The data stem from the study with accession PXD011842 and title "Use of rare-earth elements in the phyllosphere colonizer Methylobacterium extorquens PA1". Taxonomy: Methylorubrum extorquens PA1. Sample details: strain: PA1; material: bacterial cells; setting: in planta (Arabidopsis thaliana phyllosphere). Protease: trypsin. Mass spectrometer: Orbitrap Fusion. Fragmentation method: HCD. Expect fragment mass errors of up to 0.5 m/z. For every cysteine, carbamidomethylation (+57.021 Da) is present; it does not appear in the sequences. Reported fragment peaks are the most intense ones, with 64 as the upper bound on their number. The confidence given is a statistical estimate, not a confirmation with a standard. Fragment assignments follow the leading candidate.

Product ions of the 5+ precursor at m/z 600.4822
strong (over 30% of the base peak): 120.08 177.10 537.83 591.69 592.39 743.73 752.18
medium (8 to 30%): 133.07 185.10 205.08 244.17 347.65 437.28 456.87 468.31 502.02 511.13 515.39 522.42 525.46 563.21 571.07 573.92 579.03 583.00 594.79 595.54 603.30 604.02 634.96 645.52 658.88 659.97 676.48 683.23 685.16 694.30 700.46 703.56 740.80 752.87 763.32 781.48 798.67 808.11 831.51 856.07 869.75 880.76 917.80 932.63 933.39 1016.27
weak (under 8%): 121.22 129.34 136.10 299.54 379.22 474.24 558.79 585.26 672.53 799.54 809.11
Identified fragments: 752.18 is y12 2+, 120.08 is imm. F, 177.10 is a2, 703.56 is y11 2+, 659.97 is y10 2+, 603.30 is y9 2+, 694.30 is y5, 831.51 is y6, 205.08 is b2, 347.65 is y5 2+, 437.28 is b4, 685.16 is b12 2+, 136.10 is imm. Y
Putative peptide: GFMTTIHSYTNDQPSLDQMHKDLYR
Posterior probability: 90%
Elemental formula: C130H196N36O42S2; Precursor error: -0.1 ppm; Order not shown by the fragments: G1-F2, M3-T4, T5-D12, D17-M19, K21-R25